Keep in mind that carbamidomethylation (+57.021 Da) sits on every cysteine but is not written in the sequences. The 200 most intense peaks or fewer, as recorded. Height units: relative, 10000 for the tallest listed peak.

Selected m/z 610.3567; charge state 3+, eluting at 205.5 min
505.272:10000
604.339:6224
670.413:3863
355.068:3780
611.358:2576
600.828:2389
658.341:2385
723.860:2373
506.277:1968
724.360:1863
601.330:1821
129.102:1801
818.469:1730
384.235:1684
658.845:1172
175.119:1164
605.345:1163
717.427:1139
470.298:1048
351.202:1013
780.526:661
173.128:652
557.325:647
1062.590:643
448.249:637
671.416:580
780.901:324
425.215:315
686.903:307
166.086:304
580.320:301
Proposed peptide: SIKLDLPPFTLVGATTR (0.99)
Modified residues: none | Formula: C84H141N21O24 | Monoisotopic mass: 1828.0458 Da | Intensity explained: 59% | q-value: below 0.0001 | Protein's organism: Pseudomonas putida | Neutral mass: 1828.048 Da
Peak assignments: 173.128: a2+, 175.119: y1+, 384.235: b7++, 448.249: y4+, 470.298: internal IKLD, 505.272: y5+, 506.277: y5+ iso1, 557.325: b5+, 580.320: y11++, 604.339: y6+, 605.345: y6+ iso1, 670.413: b6+, 671.416: b6+ iso1, 717.427: y7+, 818.469: y8+, 1062.590: y10+

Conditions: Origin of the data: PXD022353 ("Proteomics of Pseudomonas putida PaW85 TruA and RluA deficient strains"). Sample from Pseudomonas putida KT2440. Recorded for this sample: strain: PaW85 (KT2440 isogenic); material: whole cells; genotype: rluA deletion; medium: M9 glucose + casamino acids; time: mid-log phase. Digestion enzyme: trypsin. The spectra were recorded on LTQ Orbitrap XL.